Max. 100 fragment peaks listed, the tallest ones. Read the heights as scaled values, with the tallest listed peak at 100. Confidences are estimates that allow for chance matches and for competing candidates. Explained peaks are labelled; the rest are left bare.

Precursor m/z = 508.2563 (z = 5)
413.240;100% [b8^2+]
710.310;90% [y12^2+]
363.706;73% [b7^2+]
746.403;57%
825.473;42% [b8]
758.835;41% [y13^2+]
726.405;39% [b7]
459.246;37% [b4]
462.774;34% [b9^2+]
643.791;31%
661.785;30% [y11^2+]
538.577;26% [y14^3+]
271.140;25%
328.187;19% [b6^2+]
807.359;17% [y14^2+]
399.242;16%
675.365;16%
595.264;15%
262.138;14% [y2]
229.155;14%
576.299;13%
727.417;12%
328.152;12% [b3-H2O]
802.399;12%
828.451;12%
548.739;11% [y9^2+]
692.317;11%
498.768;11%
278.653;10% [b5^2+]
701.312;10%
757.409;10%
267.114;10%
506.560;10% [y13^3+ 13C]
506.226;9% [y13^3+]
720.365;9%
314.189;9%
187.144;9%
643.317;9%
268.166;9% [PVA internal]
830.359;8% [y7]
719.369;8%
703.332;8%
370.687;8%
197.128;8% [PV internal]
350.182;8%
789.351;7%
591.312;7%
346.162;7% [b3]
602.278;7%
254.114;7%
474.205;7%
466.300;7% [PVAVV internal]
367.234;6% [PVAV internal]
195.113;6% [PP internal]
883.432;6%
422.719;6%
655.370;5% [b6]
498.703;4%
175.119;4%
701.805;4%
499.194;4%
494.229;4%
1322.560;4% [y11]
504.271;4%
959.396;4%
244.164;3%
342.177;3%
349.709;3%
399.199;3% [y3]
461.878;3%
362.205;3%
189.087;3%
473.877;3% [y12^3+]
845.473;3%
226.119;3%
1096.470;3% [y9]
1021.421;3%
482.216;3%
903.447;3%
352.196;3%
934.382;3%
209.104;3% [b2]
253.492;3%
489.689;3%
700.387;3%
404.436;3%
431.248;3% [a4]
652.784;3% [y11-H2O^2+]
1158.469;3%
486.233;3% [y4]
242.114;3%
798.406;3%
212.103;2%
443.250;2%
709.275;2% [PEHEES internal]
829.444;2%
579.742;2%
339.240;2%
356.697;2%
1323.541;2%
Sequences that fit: {"HAHIPVAVVPPPPEHEESQSHKD": 0.99}
Molecular formula: C112H169N33O35
Theoretical neutral mass: 2536.2459 Da
Mass error: -0.3 ppm
Explained intensity: 59%
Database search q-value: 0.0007
Termini: one end was not made by the enzyme
Order not fixed by the main ion series: H1-A2, P13-E14, H15-E16, E17-Q19, K22-D23

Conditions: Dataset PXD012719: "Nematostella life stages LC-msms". In terms of species, the sample is from Nematostella vectensis. Peptides were produced with trypsin as the protease. MS instrument: Q Exactive | fragmentation: HCD.